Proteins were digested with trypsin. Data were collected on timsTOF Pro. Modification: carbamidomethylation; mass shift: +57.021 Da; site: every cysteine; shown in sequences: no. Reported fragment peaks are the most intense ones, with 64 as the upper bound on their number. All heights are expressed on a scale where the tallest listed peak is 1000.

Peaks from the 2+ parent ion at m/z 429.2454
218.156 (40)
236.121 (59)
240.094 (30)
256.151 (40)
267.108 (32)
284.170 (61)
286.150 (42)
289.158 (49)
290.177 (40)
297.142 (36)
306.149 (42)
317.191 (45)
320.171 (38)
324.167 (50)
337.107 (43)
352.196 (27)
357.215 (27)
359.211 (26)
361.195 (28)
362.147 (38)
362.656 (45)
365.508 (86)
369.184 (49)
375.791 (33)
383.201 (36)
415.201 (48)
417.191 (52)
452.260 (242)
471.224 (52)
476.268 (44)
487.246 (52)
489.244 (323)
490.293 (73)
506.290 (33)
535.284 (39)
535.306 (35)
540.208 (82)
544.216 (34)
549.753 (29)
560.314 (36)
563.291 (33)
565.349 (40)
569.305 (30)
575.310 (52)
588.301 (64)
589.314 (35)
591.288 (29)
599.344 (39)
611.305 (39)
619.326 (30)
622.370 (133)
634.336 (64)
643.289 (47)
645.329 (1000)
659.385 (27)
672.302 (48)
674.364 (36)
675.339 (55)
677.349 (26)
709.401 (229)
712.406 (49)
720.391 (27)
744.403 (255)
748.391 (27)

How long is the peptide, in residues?
A total of 9 residues.

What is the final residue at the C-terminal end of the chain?
Arginine (R).

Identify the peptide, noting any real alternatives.
IVGVEAGGR
Probability correct: 0.99
Alternatives: none

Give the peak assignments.
| m/z | ion |
|---|---|
| 236.121 | y5-H2O++ |
| 286.150 | y6-NH3++ |
| 289.158 | y3 |
| 471.224 | y5-H2O |
| 489.244 | y5 |
| 588.301 | y6 |
| 645.329 | y7 |
| 744.403 | y8 |